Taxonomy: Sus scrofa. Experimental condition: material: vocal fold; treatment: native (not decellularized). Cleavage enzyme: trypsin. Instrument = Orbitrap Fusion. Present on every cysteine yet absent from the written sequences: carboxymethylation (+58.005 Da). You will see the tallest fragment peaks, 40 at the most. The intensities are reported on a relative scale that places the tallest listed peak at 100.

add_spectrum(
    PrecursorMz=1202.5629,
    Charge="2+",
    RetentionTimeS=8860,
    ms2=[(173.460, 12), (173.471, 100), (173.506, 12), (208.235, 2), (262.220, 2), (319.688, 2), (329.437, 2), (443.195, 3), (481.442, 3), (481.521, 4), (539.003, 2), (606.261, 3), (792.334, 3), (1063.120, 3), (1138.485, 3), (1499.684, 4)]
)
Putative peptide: CPALYWLSGLTCTEQNFITK [0.60]
What each peak is:
1499.68 → y(13)
606.26 → b(5)
443.20 → b(4)
792.33 → b(6)